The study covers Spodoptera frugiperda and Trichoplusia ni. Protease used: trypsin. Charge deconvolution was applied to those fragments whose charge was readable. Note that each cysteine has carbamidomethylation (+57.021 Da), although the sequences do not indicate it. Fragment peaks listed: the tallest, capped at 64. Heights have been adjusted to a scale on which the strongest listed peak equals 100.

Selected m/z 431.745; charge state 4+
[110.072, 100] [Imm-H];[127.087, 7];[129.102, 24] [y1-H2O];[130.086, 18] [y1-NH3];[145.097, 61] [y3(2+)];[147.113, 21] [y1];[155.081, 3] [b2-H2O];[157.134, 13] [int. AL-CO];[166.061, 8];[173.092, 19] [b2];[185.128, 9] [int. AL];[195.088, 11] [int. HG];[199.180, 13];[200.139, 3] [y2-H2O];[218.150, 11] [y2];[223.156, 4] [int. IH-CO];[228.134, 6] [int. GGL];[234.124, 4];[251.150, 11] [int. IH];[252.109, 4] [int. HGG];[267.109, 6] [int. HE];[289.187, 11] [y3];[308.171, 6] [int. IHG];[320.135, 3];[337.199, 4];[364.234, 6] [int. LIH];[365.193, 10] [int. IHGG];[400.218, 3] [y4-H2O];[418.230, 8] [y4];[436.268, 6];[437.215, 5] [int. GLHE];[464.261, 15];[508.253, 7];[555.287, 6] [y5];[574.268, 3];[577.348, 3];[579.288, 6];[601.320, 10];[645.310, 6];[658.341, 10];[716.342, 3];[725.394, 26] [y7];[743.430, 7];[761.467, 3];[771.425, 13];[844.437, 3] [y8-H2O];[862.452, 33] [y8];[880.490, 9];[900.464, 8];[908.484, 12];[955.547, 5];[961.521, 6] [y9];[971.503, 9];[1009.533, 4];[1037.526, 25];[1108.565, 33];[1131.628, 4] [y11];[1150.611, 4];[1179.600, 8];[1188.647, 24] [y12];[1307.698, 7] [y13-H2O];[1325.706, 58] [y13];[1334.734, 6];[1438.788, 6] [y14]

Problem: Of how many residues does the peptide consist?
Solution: Residue count: 17.

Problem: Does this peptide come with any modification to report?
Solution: The answer is no.

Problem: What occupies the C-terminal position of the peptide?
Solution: Lysine, written K.

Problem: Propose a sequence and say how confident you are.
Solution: TALIHGGLVHGLHEAAK
Reliability: almost certain, 99%